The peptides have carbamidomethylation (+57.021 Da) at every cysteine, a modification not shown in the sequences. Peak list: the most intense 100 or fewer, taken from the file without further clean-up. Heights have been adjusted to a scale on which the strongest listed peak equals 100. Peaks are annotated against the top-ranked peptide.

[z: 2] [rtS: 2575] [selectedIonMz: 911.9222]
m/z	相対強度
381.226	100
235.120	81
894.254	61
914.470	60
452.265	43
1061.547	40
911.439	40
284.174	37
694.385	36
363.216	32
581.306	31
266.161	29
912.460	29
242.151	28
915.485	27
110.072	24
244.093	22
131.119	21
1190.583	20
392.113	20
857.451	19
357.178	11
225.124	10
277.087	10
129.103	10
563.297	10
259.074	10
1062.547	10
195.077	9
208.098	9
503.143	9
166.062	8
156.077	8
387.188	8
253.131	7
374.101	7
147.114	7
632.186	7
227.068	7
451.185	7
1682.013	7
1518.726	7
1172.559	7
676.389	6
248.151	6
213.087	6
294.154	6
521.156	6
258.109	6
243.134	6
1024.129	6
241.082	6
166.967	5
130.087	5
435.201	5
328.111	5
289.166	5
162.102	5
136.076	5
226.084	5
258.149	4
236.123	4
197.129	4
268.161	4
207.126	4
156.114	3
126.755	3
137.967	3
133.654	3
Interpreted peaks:
* 147.114 = y1 +K
* 284.174 = y2 +H
* 381.226 = y3 +P
* 452.265 = y4 +A
* 581.306 = y5 +E
* 694.385 = y6 +I
* 857.451 = y7 +Y
* 914.470 = y8 +G
* 1061.547 = y9 +F
* 1190.583 = y10 +E
* 242.151 = b2 +IQ
* 357.178 = b3 +D
* 129.103 = y1-H2O
* 130.087 = y1-NH3
* 266.161 = y2-H2O
* 363.216 = y3-H2O
* 563.297 = y5-H2O
* 676.389 = y6-H2O
* 1172.559 = y10-H2O
* 225.124 = b2-NH3
* 207.126 = int(PH-CO)
* 235.120 = int(PH)
* 243.134 = int(IE)
* 244.093 = int(QD)
* 259.074 = int(EM[Oxidation]-H2O)
* 277.087 = int(EM[Oxidation])
* 374.101 = int(DEM[Oxidation]-H2O)
* 392.113 = int(DEM[Oxidation])
* 435.201 = int(EAPH)
* 521.156 = int(DEM[Oxidation]E)
* 110.072 = immonium H
* 136.076 = immonium Y
* 236.123 = int(PH) M+1
* 1062.547 = y9 M+1
Rank 1: IQDEM[Oxidation]EFGYIEAPHK (0.99)
Molecular formula: C81H119N19O27S
Mass error: +3.0 ppm
Intensity explained: 68%
Bonds covered: 12 of 14

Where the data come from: Organism(s): Homo sapiens. Fragmentation was carried out by HCD.